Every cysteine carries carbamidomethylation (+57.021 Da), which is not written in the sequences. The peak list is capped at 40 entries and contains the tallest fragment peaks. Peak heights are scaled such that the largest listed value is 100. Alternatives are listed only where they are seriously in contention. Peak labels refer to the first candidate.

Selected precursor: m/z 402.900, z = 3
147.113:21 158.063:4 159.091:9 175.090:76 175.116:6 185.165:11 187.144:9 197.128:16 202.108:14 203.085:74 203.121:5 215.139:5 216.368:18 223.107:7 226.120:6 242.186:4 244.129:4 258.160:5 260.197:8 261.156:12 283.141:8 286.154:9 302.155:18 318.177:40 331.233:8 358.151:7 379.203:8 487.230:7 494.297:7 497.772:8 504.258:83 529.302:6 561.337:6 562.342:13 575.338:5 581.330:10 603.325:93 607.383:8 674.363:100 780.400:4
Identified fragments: 147.113 = y1; 185.165 = a2; 497.772 = y9^2+; 529.302 = y5; 780.400 = y7
Peptide call: VLTLNHPDAVK, probability 90%
Molecular formula: C54H91N15O16
Bonds covered: 4 of 10
From protein: Geranylgeranyl pyrophosphate synthase (GGPS1, P56966)
Organism: Bos taurus
Another precursor seems to contribute: MAVWGNK (2+, m/z 403.20): 203.085 = b2; 261.156 = y2; 302.155 = b3; 318.177 = y3; 504.258 = y4; 603.325 = y5; 674.363 = y6

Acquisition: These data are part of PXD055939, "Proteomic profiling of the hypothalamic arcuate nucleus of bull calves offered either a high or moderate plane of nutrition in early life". The biological material was derived from Bos taurus. The study asks how a high versus moderate plane of nutrition from 2 to 12 weeks of age affects the proteome of the hypothalamic arcuate nucleus in dairy bull calves, in the context of earlier reproductive development. Arcuate nucleus tissue was collected at 12 weeks of age from calves in both diet groups and analysed by label-free proteomics, alongside miRNA and mRNA sequencing. enzyme=trypsin. MS instrument: Q Exactive HF | fragmentation: HCD.